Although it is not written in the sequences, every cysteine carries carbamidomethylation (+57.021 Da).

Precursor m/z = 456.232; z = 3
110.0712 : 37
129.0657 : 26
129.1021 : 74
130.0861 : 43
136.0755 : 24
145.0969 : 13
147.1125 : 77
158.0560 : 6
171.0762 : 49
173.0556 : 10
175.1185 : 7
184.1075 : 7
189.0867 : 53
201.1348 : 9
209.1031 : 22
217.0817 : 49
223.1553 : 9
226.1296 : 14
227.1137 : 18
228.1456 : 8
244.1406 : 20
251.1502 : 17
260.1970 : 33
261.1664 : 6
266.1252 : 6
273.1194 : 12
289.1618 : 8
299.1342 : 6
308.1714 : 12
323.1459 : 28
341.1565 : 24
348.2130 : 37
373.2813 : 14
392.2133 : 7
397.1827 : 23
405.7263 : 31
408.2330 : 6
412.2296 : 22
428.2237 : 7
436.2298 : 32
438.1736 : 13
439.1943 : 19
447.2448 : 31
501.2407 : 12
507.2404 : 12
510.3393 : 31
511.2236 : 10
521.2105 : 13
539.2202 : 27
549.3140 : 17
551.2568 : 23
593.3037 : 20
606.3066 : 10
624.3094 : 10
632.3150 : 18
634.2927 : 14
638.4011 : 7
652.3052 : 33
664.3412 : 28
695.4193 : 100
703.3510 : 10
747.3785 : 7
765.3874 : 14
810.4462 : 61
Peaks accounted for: 110.0712 = imm(H), 129.1021 = y1-H2O, 130.0861 = y1-NH3, 136.0755 = imm(Y), 147.1125 = y1, 209.1031 = b2, 266.1252 = int AGH, 308.1714 = b3, 412.2296 = y4, 593.3037 = b6, 632.3150 = y6, 664.3412 = b7, 703.3510 = y7
Assignment: AHVVEGAAGYAGHK, 0.99
Formula: C60H91N19O18
Calculated monoisotopic mass: 1365.6789 Da
Share of listed intensity explained: 27%
Cleavages seen: 7 of 13
Observed mass: 1365.674 Da
Specificity: one end was not made by the enzyme

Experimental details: Proteolytic enzyme: trypsin. Mass spectrometer Orbitrap Exploris 480, fragmentation HCD.